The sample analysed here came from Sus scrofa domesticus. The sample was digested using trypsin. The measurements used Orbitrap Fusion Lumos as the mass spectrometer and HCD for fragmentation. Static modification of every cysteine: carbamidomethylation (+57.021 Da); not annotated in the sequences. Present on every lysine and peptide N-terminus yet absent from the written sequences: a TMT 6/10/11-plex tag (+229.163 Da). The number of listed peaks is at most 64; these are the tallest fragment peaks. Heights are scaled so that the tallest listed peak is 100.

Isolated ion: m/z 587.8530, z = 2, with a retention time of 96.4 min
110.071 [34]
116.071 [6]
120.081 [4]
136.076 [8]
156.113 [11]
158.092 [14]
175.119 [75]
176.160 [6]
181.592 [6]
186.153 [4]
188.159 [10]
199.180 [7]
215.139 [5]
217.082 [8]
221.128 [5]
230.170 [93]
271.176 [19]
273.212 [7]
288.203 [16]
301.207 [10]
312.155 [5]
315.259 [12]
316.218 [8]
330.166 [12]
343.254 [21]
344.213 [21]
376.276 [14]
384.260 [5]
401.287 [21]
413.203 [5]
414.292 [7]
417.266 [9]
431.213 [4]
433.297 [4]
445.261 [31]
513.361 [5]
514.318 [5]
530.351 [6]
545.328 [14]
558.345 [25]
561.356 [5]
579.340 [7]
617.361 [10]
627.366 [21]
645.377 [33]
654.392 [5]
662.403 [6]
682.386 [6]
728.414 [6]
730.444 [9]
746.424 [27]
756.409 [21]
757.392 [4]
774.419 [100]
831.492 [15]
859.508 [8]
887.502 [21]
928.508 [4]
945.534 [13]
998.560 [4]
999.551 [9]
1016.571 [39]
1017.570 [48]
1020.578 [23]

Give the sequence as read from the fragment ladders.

The precursor m/z of 587.8530 at charge 2+ translates to a neutral mass of 1173.691 Da.

We read the y series from the C-terminus, starting from water plus a proton (19.018):
y1 175.119: +156.101 = R
y2 288.203: +113.084 = L/I
y3 401.287: +113.084 = L/I
y5 617.361: +216.074 = perhaps D + T, or E + S (order unknown)
y6 730.444: +113.083 = L/I
y7 831.492: +101.048 = T
Difference between MH+ and the last y ion: 343.21 = N with the terminal +229.16

Start at 1.007 (a proton) and follow the b series from the N-terminus:
b1 344.213: +343.206 = N with the terminal +229.16
b2 445.261: +101.048 = T
b3 558.345: +113.084 = L/I
b4 645.377: +87.032 = S
b5 774.419: +129.042 = E
b6 887.502: +113.083 = L/I
Last b ion to whole peptide (MH+, less water): 269.19 = perhaps L/I + R (order unknown)

The peptide assignment is NTISEIIR, for which the calculated mass is 1173.692 Da. The steps do not tell L from I, so the letters chosen there are not shown by the ladders.

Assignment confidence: 99%
What each peak is: y1 at 175.119 | y2 at 288.203 | y3 at 401.287 | y5 at 617.361 | y6 at 730.444 | y7 at 831.492 | b1 at 344.213 | b2 at 445.261 | b3 at 558.345 | b4 at 645.377 | b5 at 774.419 | b6 at 887.502 | y1-NH3 at 158.092 | y2-NH3 at 271.176 | y3-NH3 at 384.260 | b4-H2O at 627.366 | b5-H2O at 756.409 | b5-NH3 at 757.392 | a1 at 316.218 | a2 at 417.266 | a3 at 530.351 | a5 at 746.424 | a6 at 859.508 | precursor-NH3++ at 579.340 | internal-TI at 215.139 | internal-SE at 217.082 | internal-ISE-H2O at 312.155 | internal-ISE at 330.166 | internal-TISE at 431.213 | cleaved tag at 230.170